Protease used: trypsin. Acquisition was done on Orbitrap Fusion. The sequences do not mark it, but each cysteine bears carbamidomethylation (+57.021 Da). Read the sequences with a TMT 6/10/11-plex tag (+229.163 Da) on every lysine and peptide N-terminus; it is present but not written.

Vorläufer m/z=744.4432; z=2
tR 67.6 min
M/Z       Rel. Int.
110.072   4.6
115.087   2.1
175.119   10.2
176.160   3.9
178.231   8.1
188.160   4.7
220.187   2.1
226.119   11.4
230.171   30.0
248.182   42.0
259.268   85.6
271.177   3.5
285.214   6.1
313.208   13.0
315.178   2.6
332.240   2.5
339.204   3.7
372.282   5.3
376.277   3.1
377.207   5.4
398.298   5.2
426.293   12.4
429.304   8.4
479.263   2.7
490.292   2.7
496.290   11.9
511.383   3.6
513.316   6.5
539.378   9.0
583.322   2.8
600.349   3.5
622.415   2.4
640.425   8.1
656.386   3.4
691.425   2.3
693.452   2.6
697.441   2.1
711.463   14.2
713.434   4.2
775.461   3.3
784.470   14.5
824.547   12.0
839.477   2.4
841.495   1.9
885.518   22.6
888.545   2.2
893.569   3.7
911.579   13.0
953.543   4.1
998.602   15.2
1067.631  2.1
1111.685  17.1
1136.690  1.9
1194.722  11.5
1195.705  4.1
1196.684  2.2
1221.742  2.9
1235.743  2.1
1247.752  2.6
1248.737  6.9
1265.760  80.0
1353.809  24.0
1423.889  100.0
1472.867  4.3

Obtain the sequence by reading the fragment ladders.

Precursor m/z 744.4432, charge 2+, neutral mass 1486.872 Da.

The y series goes from the C-terminus, and its starting value is water plus a proton (19.018):
y1 175.119: +156.101 = R
y? 513.316: +338.197 = a gap (residues unknown)
y? 600.349: +87.033 = S
y? 713.434: +113.085 = L/I
y? 784.470: +71.036 = A
y? 885.518: +101.048 = T
y? 998.602: +113.084 = L/I
y? 1111.685: +113.083 = L/I
Between the last y ion and the whole peptide (MH+): 376.19 = M(+15.99) with the terminal +229.16

The b-ion series, read from the N-terminus, with a start of 1.007 (one proton):
b1 377.207: +376.200 = M(+15.99) with the terminal +229.16
b2 490.292: +113.085 = L/I
b? 775.461: +285.169 = a gap (residues unknown)
b? 888.545: +113.084 = L/I

Reading, N- to C-terminus: M[+15.9949]LLTALS{338.197}R (unresolved stretches are given as masses). Mass does not tell L from I, so L stands for either.

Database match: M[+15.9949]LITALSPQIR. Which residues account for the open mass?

- PQI: calculated 338.195, observed 338.197
Whole peptide: calculated 1486.874 Da, measured 1486.872.

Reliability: very high
Interpreted peaks:
y1 175.119
y4 513.316
y5 600.349
y6 713.434
y7 784.470
y8 885.518
y9 998.602
y10 1111.685
b1 377.207
b2 490.292
b5 775.461
b6 888.545
y2-NH3 271.177
y4-NH3 496.290
y5-NH3 583.322
b2-CH4SO 426.293
b3-CH4SO 539.378
b4-CH4SO 640.425
b5-CH4SO 711.463
b6-CH4SO 824.547
b7-CH4SO 911.579
b9-CH4SO 1136.690
cleaved tag 230.171